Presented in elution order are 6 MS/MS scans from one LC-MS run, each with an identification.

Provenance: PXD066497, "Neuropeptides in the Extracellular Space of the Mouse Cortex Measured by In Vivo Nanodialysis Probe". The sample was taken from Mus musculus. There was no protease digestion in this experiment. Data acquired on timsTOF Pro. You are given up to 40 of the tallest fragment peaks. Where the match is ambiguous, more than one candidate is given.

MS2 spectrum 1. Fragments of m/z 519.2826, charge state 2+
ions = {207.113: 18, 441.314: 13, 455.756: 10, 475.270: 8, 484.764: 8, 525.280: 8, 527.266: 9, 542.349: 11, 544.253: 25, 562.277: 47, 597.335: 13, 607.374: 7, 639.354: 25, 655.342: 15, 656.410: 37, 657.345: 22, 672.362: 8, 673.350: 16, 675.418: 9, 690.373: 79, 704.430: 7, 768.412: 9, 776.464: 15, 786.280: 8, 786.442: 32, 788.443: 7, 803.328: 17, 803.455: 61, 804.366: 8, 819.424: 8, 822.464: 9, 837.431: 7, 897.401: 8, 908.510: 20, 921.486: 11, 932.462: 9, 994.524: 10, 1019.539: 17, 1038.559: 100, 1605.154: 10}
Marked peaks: 562.28: y5 | 690.37: y6 +K | 803.46: y7 +L | 675.42: b6 | 776.46: b7 +T | 672.36: y6-H2O | 673.35: y6-NH3 | 786.44: y7-NH3 | 207.11: a2 | 441.31: LKKA internal
Plausible peptides:
1. AYLKKATNE	0.99
Modified residues: none
Chemical formula: C46H76N12O15
Monoisotopic mass: 1036.5553 Da
Matched intensity: 39%

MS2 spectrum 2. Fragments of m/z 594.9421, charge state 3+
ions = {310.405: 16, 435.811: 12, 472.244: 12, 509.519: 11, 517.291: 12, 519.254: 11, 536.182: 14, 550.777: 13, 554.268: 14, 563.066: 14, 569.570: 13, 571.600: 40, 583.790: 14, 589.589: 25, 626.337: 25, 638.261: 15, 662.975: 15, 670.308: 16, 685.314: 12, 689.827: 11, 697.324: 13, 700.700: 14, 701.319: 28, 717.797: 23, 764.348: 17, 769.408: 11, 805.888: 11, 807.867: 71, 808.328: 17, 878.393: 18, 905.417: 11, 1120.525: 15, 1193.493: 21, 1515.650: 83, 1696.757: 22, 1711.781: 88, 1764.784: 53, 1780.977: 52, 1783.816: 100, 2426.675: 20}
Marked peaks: 764.35: y6 | 878.39: y7 +N | 1515.65: y12 | 807.87: y13++ +V | 1711.78: y14 +P | 905.42: b8 | 697.32: PVDNRD internal
Plausible peptides:
1. APVDNRDHNEEMVTR	0.90
Modified residues: none
Chemical formula: C71H115N25O27S
Monoisotopic mass: 1781.8115 Da
Matched intensity: 30%
Organism: Mus musculus

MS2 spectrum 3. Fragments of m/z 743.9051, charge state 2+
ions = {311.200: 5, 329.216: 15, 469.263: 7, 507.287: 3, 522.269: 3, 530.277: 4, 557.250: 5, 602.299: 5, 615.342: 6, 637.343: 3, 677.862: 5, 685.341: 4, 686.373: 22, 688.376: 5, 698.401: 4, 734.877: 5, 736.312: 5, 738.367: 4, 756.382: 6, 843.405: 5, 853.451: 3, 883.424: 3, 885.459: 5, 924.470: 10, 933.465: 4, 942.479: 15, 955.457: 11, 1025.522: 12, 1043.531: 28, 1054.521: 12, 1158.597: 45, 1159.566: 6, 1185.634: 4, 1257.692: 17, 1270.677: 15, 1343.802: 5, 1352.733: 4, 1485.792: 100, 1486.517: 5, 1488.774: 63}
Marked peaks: 1158.60: y11 | 329.22: b3 +TKV | 885.46: b8 | 507.29: b9++ +K | 1270.68: b12 +ASV | 686.37: b13++ +T | 1043.53: y10-H2O | 522.27: y10-H2O++ | 311.20: b3-H2O | 677.86: b13-NH3++ | 557.25: PETTQ internal
Plausible peptides:
1. TKVPETTQKASVTP	0.90
Modified residues: none
Chemical formula: C64H111N17O23
Monoisotopic mass: 1485.8039 Da
Matched intensity: 31%
Organism: Mus musculus

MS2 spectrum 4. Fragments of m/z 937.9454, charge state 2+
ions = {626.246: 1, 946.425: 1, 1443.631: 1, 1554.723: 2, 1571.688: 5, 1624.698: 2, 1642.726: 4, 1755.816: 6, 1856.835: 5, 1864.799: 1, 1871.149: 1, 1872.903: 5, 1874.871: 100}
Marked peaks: 626.25: b7 | 1571.69: b15 | 1642.73: b16 +A | 1755.82: b17 +L | 1554.72: y14-H2O | 1624.70: b16-H2O | 1874.87: parent
Plausible peptides:
1. SSGAHGEEGSARMWKALT	0.90
Modified residues: none
Chemical formula: C78H123N25O27S
Monoisotopic mass: 1873.8741 Da
Matched intensity: 89%
Organism: Mus musculus

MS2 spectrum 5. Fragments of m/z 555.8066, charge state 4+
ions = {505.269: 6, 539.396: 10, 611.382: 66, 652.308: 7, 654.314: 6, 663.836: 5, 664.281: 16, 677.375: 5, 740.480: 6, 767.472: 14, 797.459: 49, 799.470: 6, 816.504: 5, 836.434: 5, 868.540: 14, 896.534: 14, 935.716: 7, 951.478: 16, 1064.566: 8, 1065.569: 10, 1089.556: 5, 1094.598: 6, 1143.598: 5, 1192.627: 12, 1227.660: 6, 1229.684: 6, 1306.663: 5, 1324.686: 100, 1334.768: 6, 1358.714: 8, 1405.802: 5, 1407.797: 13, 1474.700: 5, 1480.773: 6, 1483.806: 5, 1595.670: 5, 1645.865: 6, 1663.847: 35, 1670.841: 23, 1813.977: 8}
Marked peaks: 505.27: y4 | 951.48: y8 | 1064.57: y9 +I | 1227.66: y10 +Y | 1324.69: y11 +P | 611.38: b5 | 797.46: b6 +W | 896.53: b7 +V | 1306.66: y11-H2O | 868.54: a7 | 1065.57: y9 13C
Plausible peptides:
1. RLILDWVPYINGKFKKDD	0.90
Modified residues: none
Chemical formula: C105H162N26O27
Monoisotopic mass: 2219.2103 Da
Matched intensity: 54%
Organism: Mus musculus

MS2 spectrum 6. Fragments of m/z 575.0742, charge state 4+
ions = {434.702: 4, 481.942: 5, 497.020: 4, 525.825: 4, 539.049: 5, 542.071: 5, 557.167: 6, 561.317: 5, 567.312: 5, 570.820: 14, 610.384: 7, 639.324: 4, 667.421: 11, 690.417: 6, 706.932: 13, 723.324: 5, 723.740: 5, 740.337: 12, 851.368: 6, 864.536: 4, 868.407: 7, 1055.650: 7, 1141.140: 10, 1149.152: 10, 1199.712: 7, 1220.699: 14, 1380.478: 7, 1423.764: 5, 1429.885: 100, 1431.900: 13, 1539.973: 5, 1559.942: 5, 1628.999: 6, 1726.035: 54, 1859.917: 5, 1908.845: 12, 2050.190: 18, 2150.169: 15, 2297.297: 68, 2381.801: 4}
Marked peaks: 610.38: y10++ | 1429.89: y12 +PL | 1629.00: y14 +AQ | 1726.04: y15 +P | 740.34: b6 | 868.41: b7 +Q | 434.70: b7++ | 706.93: y12-NH3++ | 1539.97: y13-H2O | 2050.19: y17-H2O | 723.32: b6-NH3 | 851.37: b7-NH3 | 570.82: parent-NH3++++
Plausible peptides:
1. DNWRPAQPLKNRKIKASFK	0.90
Modified residues: none
Chemical formula: C104H169N33O26
Monoisotopic mass: 2296.2917 Da
Matched intensity: 50%
Organism: Mus musculus